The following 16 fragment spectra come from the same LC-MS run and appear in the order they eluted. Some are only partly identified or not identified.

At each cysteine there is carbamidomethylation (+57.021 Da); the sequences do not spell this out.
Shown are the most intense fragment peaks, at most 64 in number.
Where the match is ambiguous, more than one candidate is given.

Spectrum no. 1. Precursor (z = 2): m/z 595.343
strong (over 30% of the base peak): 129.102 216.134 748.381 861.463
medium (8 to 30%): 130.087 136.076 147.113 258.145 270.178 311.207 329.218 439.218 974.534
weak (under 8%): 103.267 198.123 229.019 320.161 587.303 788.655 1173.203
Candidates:
- SKILSKEEQK (90%)
Matched peaks: y(1)-H2O at 129.10 | y(1)-NH3 at 130.09 | y(1) at 147.11 | b(2)-H2O at 198.12 | b(2) at 216.13 | y(2)-NH3 at 258.15 | b(3)-H2O at 311.21 | b(3) at 329.22 | y(6) at 748.38 | y(7) at 861.46 | y(8) at 974.53

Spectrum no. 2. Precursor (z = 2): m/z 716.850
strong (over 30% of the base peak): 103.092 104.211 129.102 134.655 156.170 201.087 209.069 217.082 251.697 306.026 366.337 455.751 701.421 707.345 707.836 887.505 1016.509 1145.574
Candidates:
- SEAEEGEVRTPTK (90%)
Matched peaks: y(1)-H2O at 129.10 | b(2) at 217.08 | y(6) at 701.42 | precursor-H2O++ at 707.84 | y(8) at 887.51 | y(10) at 1145.57

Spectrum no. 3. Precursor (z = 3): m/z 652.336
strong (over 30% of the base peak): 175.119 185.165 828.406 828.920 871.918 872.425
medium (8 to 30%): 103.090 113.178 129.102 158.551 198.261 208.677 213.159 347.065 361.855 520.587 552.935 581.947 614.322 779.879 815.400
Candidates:
- VISPSEDRKQPSNNLDR (90%)
Matched peaks: y(1) at 175.12 | a(2) at 185.17 | b(2) at 213.16 | y(10)++ at 614.32 | y(13)++ at 779.88 | y(7) at 815.40 | y(14)++ at 828.41 | y(15)++ at 871.92 | y(15)++ iso1 at 872.43

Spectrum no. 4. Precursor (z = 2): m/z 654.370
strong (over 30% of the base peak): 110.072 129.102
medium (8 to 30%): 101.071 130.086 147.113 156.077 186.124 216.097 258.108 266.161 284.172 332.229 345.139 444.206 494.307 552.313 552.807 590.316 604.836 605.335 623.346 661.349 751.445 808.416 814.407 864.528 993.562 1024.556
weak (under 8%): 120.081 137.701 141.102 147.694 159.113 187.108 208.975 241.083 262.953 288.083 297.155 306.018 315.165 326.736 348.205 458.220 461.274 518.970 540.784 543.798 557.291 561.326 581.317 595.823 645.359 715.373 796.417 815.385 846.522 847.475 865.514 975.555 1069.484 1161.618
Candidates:
- VSQELKEPLHK (99%)
Matched peaks: Imm-Q at 101.07 | Imm-H at 110.07 | y(1)-H2O at 129.10 | y(1)-NH3 at 130.09 | y(1) at 147.11 | a(2) at 159.11 | b(2) at 187.11 | internal-SQ at 216.10 | internal-QE at 258.11 | y(2)-H2O at 266.16 | y(2) at 284.17 | b(3)-H2O at 297.16 | b(3) at 315.17 | internal-SQE at 345.14 | internal-PLH at 348.21 | b(4) at 444.21 | internal-SQEL at 458.22 | y(4) at 494.31 | y(9)-H2O++ at 552.31 | y(9)-NH3++ at 552.81 | b(5) at 557.29 | y(9)++ at 561.33 | b(10)++ at 581.32 | y(10)-H2O++ at 595.82 | y(10)++ at 604.84 | y(5)-H2O at 605.34 | y(5) at 623.35 | precursor-H2O++ at 645.36 | y(6) at 751.45 | b(7)-H2O at 796.42 | y(7)-H2O at 846.52 | y(7) at 864.53 | y(8)-H2O at 975.56 | y(8) at 993.56 | b(9) at 1024.56 | b(10) at 1161.62

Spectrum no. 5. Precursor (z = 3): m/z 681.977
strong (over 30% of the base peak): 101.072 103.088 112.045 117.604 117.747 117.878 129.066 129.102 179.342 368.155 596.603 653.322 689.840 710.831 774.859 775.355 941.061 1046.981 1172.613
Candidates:
- (pyro)-QQQQQDCEEKERELGR (90%)
Matched peaks: Imm-Q at 101.07 | b(3) at 368.16 | y(10)++ at 653.32 | y(11)++ at 710.83 | y(12)++ at 774.86 | y(12)++ iso1 at 775.36

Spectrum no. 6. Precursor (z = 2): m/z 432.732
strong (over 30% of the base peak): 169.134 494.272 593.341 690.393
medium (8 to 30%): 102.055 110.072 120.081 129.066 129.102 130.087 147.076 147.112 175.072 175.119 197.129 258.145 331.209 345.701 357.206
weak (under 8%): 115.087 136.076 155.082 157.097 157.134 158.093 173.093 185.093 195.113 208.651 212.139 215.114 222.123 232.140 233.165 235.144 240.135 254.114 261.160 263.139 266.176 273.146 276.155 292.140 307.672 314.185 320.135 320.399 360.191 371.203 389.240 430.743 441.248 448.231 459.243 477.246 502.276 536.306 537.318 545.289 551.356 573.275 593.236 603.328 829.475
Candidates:
- SSPVYVGR (99%)
Matched peaks: internal-VG-CO at 129.10 | Imm-Y at 136.08 | a(2) at 147.08 | internal-VG at 157.10 | y(1)-NH3 at 158.09 | internal-PV-CO at 169.13 | b(2) at 175.07 | y(1) at 175.12 | internal-SP at 185.09 | internal-PV at 197.13 | y(2)-NH3 at 215.11 | y(2) at 232.14 | internal-VY-CO at 235.14 | b(3)-H2O at 254.11 | internal-VY at 263.14 | y(3)-NH3 at 314.19 | y(3) at 331.21 | y(6)++ at 345.70 | internal-PVY at 360.19 | y(4)-NH3 at 477.25 | y(4) at 494.27 | y(5) at 593.34 | y(6) at 690.39

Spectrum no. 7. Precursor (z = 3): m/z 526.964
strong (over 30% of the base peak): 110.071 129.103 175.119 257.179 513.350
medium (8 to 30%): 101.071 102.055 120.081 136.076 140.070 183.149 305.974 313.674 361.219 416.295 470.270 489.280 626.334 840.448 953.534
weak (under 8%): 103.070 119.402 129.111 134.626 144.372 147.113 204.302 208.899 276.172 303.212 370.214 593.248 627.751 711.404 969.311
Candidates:
- RLAEIQELHQSVR (99%)
Matched peaks: Imm-Q at 101.07 | Imm-E at 102.06 | Imm-H at 110.07 | a(1) at 129.11 | y(1) at 175.12 | y(5)++ at 313.67 | y(3) at 361.22 | y(6)++ at 370.21 | b(4) at 470.27 | y(4) at 489.28 | y(5) at 626.33 | b(6) at 711.40 | b(7) at 840.45 | b(8) at 953.53

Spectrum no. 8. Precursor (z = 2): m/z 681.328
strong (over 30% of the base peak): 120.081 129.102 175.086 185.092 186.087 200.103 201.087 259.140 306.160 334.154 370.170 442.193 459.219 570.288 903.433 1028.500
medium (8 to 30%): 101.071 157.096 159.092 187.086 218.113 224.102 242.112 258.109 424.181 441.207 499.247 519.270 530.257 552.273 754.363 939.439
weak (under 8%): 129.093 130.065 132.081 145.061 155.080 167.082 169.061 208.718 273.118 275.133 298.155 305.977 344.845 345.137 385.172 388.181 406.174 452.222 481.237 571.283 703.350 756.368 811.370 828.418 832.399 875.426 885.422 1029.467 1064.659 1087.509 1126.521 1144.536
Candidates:
- FWKGPSEAPSGQA (99%)
Matched peaks: Imm-Q at 101.07 | Imm-F at 120.08 | internal-SG at 145.06 | internal-GP at 155.08 | internal-PS-CO at 157.10 | Imm-W at 159.09 | internal-PS-H2O at 167.08 | internal-PS at 185.09 | internal-GQ at 186.09 | y(2)-H2O at 200.10 | y(2)-NH3 at 201.09 | y(2) at 218.11 | internal-GPS-H2O at 224.10 | internal-GPS at 242.11 | y(3)-NH3 at 258.11 | internal-SGQ at 273.12 | y(3) at 275.13 | a(2) at 306.16 | b(2) at 334.15 | y(4)-NH3 at 345.14 | internal-PSGQ at 370.17 | internal-PSEA at 385.17 | y(5)-H2O at 441.21 | y(5)-NH3 at 442.19 | b(8)++ at 452.22 | y(5) at 459.22 | b(4) at 519.27 | y(6) at 530.26 | b(6) at 703.35 | b(7) at 832.40 | b(8)-H2O at 885.42 | b(8) at 903.43 | y(11) at 1028.50 | b(10) at 1087.51 | b(11)-H2O at 1126.52 | b(11) at 1144.54

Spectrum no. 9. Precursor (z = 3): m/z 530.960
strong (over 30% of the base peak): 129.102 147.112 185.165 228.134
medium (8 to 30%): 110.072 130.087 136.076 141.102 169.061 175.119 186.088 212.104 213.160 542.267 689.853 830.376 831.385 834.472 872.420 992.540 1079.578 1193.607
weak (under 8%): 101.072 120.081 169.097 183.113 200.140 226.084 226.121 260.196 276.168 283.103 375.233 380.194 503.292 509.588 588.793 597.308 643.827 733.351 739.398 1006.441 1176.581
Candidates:
- IVGQNSGTSMKDLLK (90%)
Matched peaks: Imm-Q at 101.07 | y(1)-H2O at 129.10 | y(1)-NH3 at 130.09 | y(1) at 147.11 | a(2) at 185.17 | internal-GQ at 186.09 | b(2) at 213.16 | y(2) at 260.20 | y(11)-NH3++ at 588.79 | y(11)++ at 597.31 | y(13)++ at 689.85 | y(14)++ at 739.40 | y(7) at 834.47 | y(9) at 992.54 | y(10) at 1079.58 | y(11)-NH3 at 1176.58 | y(11) at 1193.61

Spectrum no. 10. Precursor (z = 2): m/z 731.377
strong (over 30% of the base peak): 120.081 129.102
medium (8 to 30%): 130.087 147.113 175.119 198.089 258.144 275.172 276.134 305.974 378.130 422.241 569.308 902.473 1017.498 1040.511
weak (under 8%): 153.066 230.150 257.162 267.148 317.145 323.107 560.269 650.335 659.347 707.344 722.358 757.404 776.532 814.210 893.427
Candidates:
- GSATKDFSVFFQK (90%)
Matched peaks: Imm-F at 120.08 | y(1)-H2O at 129.10 | y(1)-NH3 at 130.09 | y(1) at 147.11 | b(3)-H2O at 198.09 | internal-TK at 230.15 | y(2)-H2O at 257.16 | y(2)-NH3 at 258.14 | y(2) at 275.17 | internal-FQ at 276.13 | b(4) at 317.15 | y(3) at 422.24 | b(6) at 560.27 | y(4) at 569.31 | y(11)-H2O++ at 650.34 | y(11)++ at 659.35 | b(7) at 707.34 | precursor-H2O++ at 722.36 | b(9) at 893.43 | y(7) at 902.47 | y(8) at 1017.50 | b(10) at 1040.51

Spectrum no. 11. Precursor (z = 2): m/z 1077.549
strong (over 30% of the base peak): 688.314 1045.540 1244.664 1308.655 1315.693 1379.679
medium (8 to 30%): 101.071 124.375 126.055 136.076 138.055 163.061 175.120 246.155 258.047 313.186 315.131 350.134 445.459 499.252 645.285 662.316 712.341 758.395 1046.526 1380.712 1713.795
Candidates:
- LAQGEYIAPEKIENIYM(ox)R (90%)
Matched peaks: Imm-Q at 101.07 | Imm-Y at 136.08 | y(1) at 175.12 | b(3) at 313.19 | internal-QGE at 315.13 | internal-GEY at 350.13 | b(5) at 499.25 | b(6)-NH3 at 645.29 | b(6) at 662.32 | y(5) at 712.34 | precursor-CH4SO++ at 1045.54 | y(10)-CH4SO at 1244.66 | y(10) at 1308.66 | y(11)-CH4SO at 1315.69 | y(11) at 1379.68

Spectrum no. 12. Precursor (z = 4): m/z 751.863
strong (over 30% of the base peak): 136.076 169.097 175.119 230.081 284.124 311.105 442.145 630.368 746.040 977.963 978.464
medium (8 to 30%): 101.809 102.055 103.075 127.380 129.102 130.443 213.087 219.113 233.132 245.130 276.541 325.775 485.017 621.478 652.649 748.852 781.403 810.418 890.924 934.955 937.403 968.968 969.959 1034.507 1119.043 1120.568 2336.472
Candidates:
- YM(ox)MIVDPAISSSGPAGSYRPYDEGLRR (90%)
Matched peaks: Imm-E at 102.06 | Imm-Y at 136.08 | internal-PA at 169.10 | y(1) at 175.12 | internal-DP at 213.09 | internal-MI at 245.13 | internal-DPA at 284.12 | b(2) at 311.11 | b(3) at 442.15 | y(5) at 630.37 | y(21)+++ at 746.04 | y(16)++ at 890.92 | b(8) at 937.40 | y(18)-H2O++ at 968.97 | y(18)++ at 977.96 | y(18)++ iso1 at 978.46 | y(19)++ at 1034.51

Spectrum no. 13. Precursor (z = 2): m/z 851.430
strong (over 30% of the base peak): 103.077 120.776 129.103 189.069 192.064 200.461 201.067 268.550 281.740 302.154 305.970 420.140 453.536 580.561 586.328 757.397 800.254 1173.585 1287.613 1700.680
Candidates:
- MGILNSDTLGNPTNVR (90%)
Matched peaks: b(2) at 189.07 | b(3) at 302.15 | y(5) at 586.33 | y(7) at 757.40 | y(11) at 1173.59 | y(12) at 1287.61

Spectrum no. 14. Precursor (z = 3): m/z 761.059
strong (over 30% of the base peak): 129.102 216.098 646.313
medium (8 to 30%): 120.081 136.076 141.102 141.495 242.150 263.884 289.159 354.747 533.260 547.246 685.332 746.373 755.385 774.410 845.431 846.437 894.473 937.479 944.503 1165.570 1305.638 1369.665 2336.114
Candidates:
- EGKGENLAIGFDIYKVEENR (90%)
Matched peaks: Imm-F at 120.08 | Imm-Y at 136.08 | internal-AIG at 242.15 | y(2) at 289.16 | y(4) at 547.25 | y(5) at 646.31 | y(11)++ at 685.33 | precursor-NH3+++ at 755.39 | y(6) at 774.41 | b(9)-H2O at 894.47 | y(7) at 937.48 | y(9) at 1165.57 | y(11) at 1369.67

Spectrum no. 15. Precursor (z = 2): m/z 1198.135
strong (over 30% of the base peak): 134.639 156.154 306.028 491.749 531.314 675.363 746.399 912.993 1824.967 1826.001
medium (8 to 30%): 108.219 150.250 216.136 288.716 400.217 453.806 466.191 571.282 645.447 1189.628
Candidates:
- LASQGNPPLKEWQSLAGSPSSKL (60%)
Matched peaks: b(4) at 400.22 | y(5) at 531.31 | b(6) at 571.28 | y(7) at 675.36 | y(8) at 746.40 | y(17)++ at 912.99 | precursor-NH3++ at 1189.63 | y(17) at 1824.97

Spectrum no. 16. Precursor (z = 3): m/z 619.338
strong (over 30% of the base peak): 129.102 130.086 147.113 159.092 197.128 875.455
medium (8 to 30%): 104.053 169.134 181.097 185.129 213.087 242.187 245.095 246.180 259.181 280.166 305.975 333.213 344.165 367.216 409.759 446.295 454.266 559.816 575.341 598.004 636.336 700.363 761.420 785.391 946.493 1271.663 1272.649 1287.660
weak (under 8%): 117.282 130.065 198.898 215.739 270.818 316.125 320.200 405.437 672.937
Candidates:
- M(ox)PVIKPDIANWELSVK (99%)
Matched peaks: Imm-M at 104.05 | y(1)-H2O at 129.10 | y(1)-NH3 at 130.09 | y(1) at 147.11 | Imm-W at 159.09 | internal-PV-CO at 169.13 | b(2)-CH4SO at 181.10 | internal-IA at 185.13 | internal-PV at 197.13 | internal-PD at 213.09 | internal-IK at 242.19 | b(2) at 245.10 | y(2) at 246.18 | b(3)-CH4SO at 280.17 | y(3) at 333.21 | b(3) at 344.17 | y(4) at 446.30 | internal-IKPD at 454.27 | y(5) at 575.34 | precursor-CH4SO+++ at 598.00 | y(11)++ at 636.34 | y(6) at 761.42 | y(7) at 875.46 | y(8) at 946.49 | y(11) at 1271.66

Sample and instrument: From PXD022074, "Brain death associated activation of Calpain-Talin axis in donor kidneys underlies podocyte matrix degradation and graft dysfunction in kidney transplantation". The biological material was derived from Homo sapiens. The sample: run type: fraction series; material: kidney cortex biopsy, pooled; fraction: gel slice 10. Protein cleavage by trypsin. The mass spectrometer was Q Exactive HF.